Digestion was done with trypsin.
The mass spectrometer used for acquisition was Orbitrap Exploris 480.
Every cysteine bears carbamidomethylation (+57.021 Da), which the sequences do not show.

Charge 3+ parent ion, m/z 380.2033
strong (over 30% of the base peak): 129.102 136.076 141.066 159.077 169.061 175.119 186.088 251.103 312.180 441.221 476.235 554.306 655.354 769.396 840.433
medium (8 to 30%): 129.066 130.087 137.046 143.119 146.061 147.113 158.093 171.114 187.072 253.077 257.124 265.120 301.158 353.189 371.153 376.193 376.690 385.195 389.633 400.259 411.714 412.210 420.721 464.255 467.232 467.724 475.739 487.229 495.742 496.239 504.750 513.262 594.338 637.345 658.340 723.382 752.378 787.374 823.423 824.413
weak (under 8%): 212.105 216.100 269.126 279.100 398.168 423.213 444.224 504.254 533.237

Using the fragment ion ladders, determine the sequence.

Since the precursor at m/z 380.2033 has charge 3+, its neutral mass is 1137.588 Da.

y ladder as read from the C-terminus, with water plus a proton (19.018) as the base:
y1 175.119: +156.101 = R
y2 312.180: +137.061 = H
y3 441.221: +129.041 = E
y4 554.306: +113.085 = L/I
y5 655.354: +101.048 = T
y6 769.396: +114.042 = N
y7 840.433: +71.037 = A
Interval from the last y ion to the full peptide (MH+): 298.16 = a gap that this step does not resolve

From these steps alone: {298.16}ANTLEHR. Each L may be isoleucine.

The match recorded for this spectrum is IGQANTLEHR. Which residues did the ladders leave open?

Gap 298.16 -> IGQ (298.164)
Peptide mass: 1137.589 Da (calculated).

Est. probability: 0.99
Fragment assignments: y1 (175.12); y2 (312.18); y3 (441.22); y4 (554.31); y5 (655.35); y6 (769.40); y7 (840.43); y7^2 (420.72); y9^2 (513.26); b2 (171.11); y1-17 (158.09); y3-18 (423.21); y5-18 (637.35); y6-17 (752.38); y6-18^2 (376.19); y6-17^2 (376.69); y7-18^2 (411.71); y7-17^2 (412.21); y8-17^2 (476.24); y9-18^2 (504.25); y9-17^2 (504.75); a2 (143.12); int. GQ (186.09); int. NT (216.10); int. GQA (257.12)